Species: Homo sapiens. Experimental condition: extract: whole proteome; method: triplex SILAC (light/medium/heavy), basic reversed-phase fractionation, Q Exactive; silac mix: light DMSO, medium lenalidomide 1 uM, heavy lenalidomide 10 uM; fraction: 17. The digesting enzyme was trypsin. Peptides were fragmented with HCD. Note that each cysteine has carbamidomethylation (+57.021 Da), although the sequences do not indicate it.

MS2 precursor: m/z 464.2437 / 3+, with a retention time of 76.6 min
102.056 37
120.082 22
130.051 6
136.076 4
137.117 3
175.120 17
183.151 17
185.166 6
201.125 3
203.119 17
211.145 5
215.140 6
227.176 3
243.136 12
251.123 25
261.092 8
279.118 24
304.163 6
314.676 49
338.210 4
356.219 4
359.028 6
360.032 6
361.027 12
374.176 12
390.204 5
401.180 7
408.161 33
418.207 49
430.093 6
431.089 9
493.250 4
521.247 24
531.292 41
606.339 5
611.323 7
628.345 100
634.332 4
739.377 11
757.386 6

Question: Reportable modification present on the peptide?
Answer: No, there is none to report.

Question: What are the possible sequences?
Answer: FMELLEPLNER
Estimated confidence: firm
Other contenders: none close

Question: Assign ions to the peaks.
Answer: immonium E = 102.056, immonium F = 120.082, y1 = 175.120, internal PL-CO = 183.151, internal PL = 211.145, internal EL-CO = 215.140, internal LL = 227.176, internal EL = 243.136, a2 = 251.123, internal ME = 261.092, b2 = 279.118, y2 = 304.163, y5^2 = 314.676, internal ELL-H2O = 338.210, internal ELL = 356.219, internal MEL = 374.176, y3-NH3 = 401.180, b3 = 408.161, y3 = 418.207, a4 = 493.250, b4 = 521.247, y4 = 531.292, a5 = 606.339, y5-NH3 = 611.323, y5 = 628.345, b5 = 634.332, y6-H2O = 739.377, y6 = 757.386

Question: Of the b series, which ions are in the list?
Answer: b2, b3, b4 and b5.

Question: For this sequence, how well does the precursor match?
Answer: From the calculated m/z, 464.2394, an error of +9.4 ppm follows.

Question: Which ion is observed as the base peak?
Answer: m/z 628.345 is assigned as y5, that is, the last 5 residues (PLNER), charge 1+.